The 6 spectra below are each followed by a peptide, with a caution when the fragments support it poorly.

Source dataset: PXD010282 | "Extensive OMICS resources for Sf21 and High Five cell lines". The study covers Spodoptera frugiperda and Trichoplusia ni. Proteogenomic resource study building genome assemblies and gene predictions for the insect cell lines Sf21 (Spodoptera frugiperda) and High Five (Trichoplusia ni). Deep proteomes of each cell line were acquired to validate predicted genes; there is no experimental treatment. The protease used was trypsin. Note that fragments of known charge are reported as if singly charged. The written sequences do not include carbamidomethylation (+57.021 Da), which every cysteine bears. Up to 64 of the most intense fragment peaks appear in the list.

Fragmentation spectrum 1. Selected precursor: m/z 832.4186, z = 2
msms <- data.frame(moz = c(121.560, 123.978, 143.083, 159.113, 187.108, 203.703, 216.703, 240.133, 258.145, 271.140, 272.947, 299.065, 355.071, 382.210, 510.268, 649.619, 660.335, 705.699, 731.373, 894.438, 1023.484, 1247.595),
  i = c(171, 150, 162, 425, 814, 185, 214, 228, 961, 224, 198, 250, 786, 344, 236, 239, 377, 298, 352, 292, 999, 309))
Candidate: SVAAAQIEYAAQN(deam)QKA
How sure: 0.70
Other candidates: SVAAAQIEYAAQ(deam)NQKA (confidence 0.10); SVAAAQIEYAAQNQ(deam)KA (confidence 0.10)
The site of the modification is ambiguous.
Species: Trichoplusia ni
Identified fragments, taking the likeliest candidate: 1023.484 -> y9, 258.145 -> b3, 187.108 -> b2, 159.113 -> a2, 660.335 -> y6, 731.373 -> y7, 382.210 -> b5-18, 1247.595 -> y11-17, 894.438 -> y8, 510.268 -> b6-18, 240.133 -> b3-18, 271.140 -> int AAQ, 143.083 -> int AA

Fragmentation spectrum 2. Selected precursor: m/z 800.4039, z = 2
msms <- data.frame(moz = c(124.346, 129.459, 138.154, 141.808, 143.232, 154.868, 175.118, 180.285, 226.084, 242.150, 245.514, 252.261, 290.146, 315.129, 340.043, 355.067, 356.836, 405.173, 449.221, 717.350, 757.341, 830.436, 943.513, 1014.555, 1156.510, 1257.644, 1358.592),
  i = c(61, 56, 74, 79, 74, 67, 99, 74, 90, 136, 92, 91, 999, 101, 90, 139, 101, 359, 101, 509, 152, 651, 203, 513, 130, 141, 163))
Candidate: VENNEALIAQLN(deam)DR
How sure: 0.99
Other candidates: nothing close
Share of listed intensity explained: 69% | Bond coverage: 8 of 13 | Species: Trichoplusia ni
Identified fragments: 290.146 -> y2, 830.436 -> y7, 1014.555 -> y9, 717.350 -> y6, 405.173 -> y3, 943.513 -> y8, 1257.644 -> y11, 242.150 -> int QL, 315.129 -> int NEA, 175.118 -> y1

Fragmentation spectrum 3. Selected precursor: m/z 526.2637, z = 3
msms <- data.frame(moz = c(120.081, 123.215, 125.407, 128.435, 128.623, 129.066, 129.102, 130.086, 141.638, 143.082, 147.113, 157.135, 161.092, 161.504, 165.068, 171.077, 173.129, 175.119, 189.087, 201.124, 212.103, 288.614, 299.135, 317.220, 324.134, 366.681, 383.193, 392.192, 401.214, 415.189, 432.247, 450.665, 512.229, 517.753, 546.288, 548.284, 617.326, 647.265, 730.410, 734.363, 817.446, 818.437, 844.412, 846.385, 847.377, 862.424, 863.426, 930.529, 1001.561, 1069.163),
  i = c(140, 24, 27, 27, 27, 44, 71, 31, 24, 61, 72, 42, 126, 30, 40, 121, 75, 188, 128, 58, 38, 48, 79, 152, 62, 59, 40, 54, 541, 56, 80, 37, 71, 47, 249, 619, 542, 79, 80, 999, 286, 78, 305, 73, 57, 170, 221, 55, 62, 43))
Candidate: M(ox)QYHALSLANN(deam)GLK
How sure: 0.95
Other candidates: nothing close
Share of listed intensity explained: 32% | Bond coverage: 9 of 13 | Species: Trichoplusia ni
Identified fragments: 617.326 -> y6, 817.446 -> y8, 546.288 -> y5, 317.220 -> y3, 730.410 -> y7, 432.247 -> y4, 647.265 -> b5, 147.113 -> y1, 129.102 -> y1-18, 512.229 -> b4-64, 324.134 -> b5(2+), 1001.561 -> y10, 847.377 -> b7, 415.189 -> b7-18(2+), 930.529 -> y9, 288.614 -> b4(2+), 212.103 -> b2-64, 130.086 -> y1-17

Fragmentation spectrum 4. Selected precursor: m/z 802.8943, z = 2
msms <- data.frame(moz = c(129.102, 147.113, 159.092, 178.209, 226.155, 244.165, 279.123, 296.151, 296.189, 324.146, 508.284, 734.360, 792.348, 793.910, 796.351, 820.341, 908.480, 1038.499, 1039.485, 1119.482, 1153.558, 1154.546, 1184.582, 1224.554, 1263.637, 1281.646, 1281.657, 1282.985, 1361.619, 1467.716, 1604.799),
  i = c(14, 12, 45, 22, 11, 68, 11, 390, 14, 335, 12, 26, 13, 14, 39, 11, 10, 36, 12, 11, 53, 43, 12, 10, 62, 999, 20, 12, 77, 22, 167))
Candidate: HWPFEVVSDGGKPK with a sodium ion in place of a proton (+21.982 Da); the site is not settled
How sure: 0.90
Other candidates: nothing close
Identified fragments: 1281.646 -> y12, 296.151 -> a2, 324.146 -> b2, 1361.619 -> b12, 244.165 -> y2, 1263.637 -> y12-18, 159.092 -> imm. W, 734.360 -> y13(2+), 1467.716 -> y13, 129.102 -> y1-18, 1184.582 -> y11, 147.113 -> y1, 226.155 -> y2-18, 1119.482 -> b9, 908.480 -> y9

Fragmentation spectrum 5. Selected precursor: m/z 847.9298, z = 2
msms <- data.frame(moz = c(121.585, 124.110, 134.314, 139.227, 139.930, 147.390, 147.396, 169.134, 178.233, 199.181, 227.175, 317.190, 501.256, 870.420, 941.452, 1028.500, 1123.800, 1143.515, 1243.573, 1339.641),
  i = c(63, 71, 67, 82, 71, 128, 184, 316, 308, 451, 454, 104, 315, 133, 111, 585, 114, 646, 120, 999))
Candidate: LLEPVDSAGFFW(ox)AAR
How sure: 0.70
Other candidates: nothing close
Identified fragments: 1339.641 -> y12, 1143.515 -> y10, 1028.500 -> y9, 227.175 -> b2, 199.181 -> a2, 501.256 -> y4-18, 870.420 -> y7, 941.452 -> y8, 317.190 -> y3

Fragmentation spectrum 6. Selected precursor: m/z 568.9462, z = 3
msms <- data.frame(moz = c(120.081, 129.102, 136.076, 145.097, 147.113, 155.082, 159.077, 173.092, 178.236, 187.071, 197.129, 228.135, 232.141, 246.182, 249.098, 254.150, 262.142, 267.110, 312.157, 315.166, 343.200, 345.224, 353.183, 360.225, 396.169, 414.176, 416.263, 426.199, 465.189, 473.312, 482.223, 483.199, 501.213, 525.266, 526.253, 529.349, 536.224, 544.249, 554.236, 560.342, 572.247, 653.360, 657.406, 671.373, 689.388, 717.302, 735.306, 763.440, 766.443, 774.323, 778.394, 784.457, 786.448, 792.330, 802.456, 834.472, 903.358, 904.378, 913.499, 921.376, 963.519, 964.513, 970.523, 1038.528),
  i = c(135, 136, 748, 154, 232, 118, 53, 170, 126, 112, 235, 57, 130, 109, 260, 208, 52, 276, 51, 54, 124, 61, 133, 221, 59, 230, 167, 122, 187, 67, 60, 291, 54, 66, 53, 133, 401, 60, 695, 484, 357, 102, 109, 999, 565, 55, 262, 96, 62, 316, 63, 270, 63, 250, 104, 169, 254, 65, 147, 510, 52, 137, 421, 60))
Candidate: EHFSAYGEIE(-h2o)SINVK
How sure: 0.85
Other candidates: nothing close
Share of listed intensity explained: 69% | Bond coverage: 13 of 14 | Species: Trichoplusia ni
Identified fragments: 671.373 -> y6, 136.076 -> imm. Y, 554.236 -> b5-18, 921.376 -> b8, 560.342 -> y5, 970.523 -> y9, 572.247 -> b5, 774.323 -> b7-18, 483.199 -> b4-18, 267.110 -> b2, 784.457 -> y7, 735.306 -> b6, 249.098 -> b2-18, 903.358 -> b8-18, 792.330 -> b7, 147.113 -> y1, 414.176 -> b3, 360.225 -> y3, 913.499 -> y8, 129.102 -> y1-18, 120.081 -> imm. F, 343.200 -> y3-17, 426.199 -> int E(-h2o)SIN, 187.071 -> int GE, 246.182 -> y2, 653.360 -> y6-18, 473.312 -> y4, 766.443 -> y7-18, 544.249 -> a5, 396.169 -> b3-18, 228.135 -> int IN, 717.302 -> b6-18, 315.166 -> int SIN, 501.213 -> b4, 159.077 -> int SA, 312.157 -> int IE(-h2o)S